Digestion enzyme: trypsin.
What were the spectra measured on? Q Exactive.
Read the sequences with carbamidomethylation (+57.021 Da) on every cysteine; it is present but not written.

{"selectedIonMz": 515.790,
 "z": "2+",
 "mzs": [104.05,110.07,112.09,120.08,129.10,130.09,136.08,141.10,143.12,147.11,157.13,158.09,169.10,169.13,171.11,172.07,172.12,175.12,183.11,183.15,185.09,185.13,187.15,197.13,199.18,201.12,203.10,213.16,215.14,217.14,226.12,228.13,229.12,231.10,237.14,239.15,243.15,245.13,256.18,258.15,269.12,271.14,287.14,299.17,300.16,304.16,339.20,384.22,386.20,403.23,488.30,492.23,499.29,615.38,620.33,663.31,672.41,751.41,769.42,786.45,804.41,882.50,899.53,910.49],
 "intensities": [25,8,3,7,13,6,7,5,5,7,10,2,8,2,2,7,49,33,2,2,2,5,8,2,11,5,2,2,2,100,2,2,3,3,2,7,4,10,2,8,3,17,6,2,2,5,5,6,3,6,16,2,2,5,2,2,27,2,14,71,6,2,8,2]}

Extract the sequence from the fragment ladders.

Precursor neutral mass is 1029.565 Da (m/z 515.790, charge state 2+).

y series, read from the C-terminus, starting from water plus a proton (19.018):
y1 175.12: +156.10 = R
y2 304.16: +129.04 = E
y3 403.23: +99.07 = V
y5 615.38: +212.15 = possibly L/I + V
y6 672.41: +57.03 = G
y7 786.45: +114.04 = N
y8 899.53: +113.08 = L/I
Step from the final y ion to the whole peptide (MH+): 131.04 = M

That gives MLNG[gap 212.15]VER; these steps do not settle the rest. Mass does not tell L from I, so L stands for either.

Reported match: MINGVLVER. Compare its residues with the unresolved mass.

- VL: calculated 212.152, observed 212.15
Its calculated mass is 1029.564 Da, and the precursor gives 1029.565.

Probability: 99%
Labelled peaks: 104.05 immonium M, 112.09 immonium R-NH3, 158.09 y1-NH3, 172.07 int. NG, 175.12 y1, 201.12 int. VE-CO, 213.16 int. VL, 217.14 a2, 228.13 int. IN, 229.12 int. VE, 245.13 b2, 271.14 int. NGV, 287.14 y2-NH3, 304.16 y2, 384.22 int. INGV, 386.20 y3-NH3, 403.23 y3, 499.29 y4-NH3, 615.38 y5, 672.41 y6, 769.42 y7-NH3, 786.45 y7, 882.50 y8-NH3, 899.53 y8